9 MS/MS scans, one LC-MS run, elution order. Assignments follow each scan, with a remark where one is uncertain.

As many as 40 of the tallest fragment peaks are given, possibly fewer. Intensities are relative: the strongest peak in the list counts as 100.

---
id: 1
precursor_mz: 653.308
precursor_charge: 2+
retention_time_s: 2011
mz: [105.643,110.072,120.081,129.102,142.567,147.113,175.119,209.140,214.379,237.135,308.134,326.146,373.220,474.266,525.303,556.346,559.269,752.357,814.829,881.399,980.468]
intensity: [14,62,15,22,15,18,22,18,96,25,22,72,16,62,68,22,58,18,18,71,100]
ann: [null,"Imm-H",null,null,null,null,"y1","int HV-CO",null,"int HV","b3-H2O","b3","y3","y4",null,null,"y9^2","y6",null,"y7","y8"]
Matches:
- TSHVEYDTPTR, 99%
Modifications: none; Matched intensity: 65%

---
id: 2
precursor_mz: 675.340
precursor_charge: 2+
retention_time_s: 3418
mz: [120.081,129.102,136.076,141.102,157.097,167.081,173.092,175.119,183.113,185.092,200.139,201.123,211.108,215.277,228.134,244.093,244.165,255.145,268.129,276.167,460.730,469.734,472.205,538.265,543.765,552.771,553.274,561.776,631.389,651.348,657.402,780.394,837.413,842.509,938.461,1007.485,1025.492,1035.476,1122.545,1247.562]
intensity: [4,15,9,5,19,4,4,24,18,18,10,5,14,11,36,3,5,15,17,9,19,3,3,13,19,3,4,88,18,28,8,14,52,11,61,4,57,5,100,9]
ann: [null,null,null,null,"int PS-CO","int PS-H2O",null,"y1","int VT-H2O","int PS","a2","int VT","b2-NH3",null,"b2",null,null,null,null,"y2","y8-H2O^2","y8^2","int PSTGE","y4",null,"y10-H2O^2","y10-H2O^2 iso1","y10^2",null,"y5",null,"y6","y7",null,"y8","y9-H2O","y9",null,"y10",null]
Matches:
- INPSTGEIM(diox)VTR, 90%
Modifications: dioxidation on M9; Matched intensity: 79%

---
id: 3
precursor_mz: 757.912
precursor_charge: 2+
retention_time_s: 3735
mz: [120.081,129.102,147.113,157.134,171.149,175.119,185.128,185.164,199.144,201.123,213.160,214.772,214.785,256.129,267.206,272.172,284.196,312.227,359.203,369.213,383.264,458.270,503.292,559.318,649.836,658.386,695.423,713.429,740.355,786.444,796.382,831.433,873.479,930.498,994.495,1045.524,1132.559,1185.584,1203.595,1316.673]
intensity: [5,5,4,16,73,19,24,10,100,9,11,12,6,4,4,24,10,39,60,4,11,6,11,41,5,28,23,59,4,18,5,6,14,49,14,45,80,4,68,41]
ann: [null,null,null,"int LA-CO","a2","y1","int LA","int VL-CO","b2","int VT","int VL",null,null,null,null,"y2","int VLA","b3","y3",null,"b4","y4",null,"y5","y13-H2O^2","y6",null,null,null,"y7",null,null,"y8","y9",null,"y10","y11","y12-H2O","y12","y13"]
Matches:
- VVLASN(deam)GSQVTVSPR, 99%
Modifications: deamidation on N6; Matched intensity: 83%

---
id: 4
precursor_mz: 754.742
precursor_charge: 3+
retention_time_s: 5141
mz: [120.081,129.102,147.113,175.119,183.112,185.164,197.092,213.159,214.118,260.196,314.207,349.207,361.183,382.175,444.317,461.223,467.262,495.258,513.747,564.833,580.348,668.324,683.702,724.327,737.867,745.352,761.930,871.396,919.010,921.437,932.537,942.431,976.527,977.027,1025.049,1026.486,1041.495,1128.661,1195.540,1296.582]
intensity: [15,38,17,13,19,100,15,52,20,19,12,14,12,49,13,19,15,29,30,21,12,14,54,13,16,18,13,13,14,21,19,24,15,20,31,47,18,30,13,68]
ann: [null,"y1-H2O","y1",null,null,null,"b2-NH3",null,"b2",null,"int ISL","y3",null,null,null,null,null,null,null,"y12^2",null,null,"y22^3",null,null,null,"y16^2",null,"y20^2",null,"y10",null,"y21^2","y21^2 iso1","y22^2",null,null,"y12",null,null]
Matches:
- VNPN(deam)GSGISLGHPVGATGAIITTK, 90%
Modifications: deamidation on N4; Matched intensity: 33%

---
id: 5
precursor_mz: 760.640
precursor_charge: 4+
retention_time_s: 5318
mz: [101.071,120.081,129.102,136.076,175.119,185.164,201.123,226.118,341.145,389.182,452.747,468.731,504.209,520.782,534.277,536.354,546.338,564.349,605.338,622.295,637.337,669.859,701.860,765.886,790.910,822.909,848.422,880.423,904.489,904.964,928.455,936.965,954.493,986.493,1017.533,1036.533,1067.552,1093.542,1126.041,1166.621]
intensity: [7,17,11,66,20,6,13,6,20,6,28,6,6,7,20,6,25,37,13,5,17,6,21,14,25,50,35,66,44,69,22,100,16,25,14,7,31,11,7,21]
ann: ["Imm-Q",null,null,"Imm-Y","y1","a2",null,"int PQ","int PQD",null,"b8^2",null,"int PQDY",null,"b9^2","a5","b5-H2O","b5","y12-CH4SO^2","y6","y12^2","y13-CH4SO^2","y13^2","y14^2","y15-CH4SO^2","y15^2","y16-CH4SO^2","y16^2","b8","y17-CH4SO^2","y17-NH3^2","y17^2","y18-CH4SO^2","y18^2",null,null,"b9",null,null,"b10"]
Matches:
- VLHTLPQDYVIDNQEGVREPLGM(ox)SGVR selected as M+1, 90%
Modifications: oxidation on M23; Matched intensity: 89%

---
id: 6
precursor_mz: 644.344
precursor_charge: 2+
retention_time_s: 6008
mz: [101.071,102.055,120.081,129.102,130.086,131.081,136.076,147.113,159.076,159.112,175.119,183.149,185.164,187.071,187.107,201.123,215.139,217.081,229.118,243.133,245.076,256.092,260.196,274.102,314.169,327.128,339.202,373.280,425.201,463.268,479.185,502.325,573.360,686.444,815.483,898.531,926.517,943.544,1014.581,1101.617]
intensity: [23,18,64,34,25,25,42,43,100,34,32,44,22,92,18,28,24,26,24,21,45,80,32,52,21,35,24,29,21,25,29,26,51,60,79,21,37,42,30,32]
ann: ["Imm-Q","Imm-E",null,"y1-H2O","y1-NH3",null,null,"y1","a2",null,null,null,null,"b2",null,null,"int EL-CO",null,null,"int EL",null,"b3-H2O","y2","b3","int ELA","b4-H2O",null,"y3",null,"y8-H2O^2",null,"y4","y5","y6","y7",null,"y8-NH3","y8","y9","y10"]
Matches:
- DASAQELAEILK, 99%
Modifications: none; Matched intensity: 67%

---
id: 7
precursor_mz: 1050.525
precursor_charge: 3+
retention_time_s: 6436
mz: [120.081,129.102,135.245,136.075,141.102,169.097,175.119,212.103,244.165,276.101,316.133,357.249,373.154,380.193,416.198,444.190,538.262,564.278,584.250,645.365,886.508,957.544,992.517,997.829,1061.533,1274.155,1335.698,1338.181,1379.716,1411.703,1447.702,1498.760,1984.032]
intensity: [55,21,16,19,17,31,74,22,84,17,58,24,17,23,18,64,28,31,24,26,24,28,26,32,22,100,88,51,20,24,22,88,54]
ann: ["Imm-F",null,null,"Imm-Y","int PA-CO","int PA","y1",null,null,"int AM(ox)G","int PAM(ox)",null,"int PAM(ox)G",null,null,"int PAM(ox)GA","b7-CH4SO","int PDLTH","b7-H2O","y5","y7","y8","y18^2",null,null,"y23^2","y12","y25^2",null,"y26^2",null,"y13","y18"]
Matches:
- GTPAM(ox)GAPDLTHPGAFIYGSSFAQLQQTIR selected as M+1, 90%
Modifications: oxidation on M5; Matched intensity: 76%

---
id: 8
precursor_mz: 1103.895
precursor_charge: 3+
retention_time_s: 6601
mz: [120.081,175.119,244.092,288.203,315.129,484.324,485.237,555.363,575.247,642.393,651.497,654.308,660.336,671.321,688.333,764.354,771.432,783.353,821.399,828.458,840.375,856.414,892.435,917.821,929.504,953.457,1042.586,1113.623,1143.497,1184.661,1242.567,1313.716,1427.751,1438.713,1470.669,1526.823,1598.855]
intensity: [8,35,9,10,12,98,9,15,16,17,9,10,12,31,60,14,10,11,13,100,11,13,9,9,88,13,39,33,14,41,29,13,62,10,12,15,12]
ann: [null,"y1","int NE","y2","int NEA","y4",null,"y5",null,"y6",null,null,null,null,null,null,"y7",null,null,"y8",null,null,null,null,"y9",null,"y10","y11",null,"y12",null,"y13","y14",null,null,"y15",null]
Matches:
- VAAGEMIPGDGEVIEGIAAVNEAAITGESAPVIR selected as M+3, 85%
- VAAGEMIPGDGEVIEGIAAVN(deam)EAAITGESAPVIR selected as M+2, 5%
A deamidated peptide is hard to tell from a heavier isotope of the unmodified one.
Modifications: none; Matched intensity: 65%

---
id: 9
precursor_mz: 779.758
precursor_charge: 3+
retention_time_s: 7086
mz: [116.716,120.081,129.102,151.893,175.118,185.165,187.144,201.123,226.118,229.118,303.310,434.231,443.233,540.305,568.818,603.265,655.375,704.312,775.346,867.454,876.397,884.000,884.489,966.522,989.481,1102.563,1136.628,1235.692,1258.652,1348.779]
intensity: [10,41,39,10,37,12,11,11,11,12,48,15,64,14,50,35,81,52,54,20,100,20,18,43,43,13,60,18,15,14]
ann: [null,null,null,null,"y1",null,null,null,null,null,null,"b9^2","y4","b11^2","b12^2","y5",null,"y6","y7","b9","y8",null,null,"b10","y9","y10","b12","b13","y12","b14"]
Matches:
- AVDKPDGLAVLGVLLTATC(cam)PGNR, 50%
- AVDKPDGLAVLGVLITATC(cam)PGNR, 50%
Mass alone cannot separate the I and L versions.

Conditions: The enzyme used for digestion was trypsin. Run on Q Exactive HF.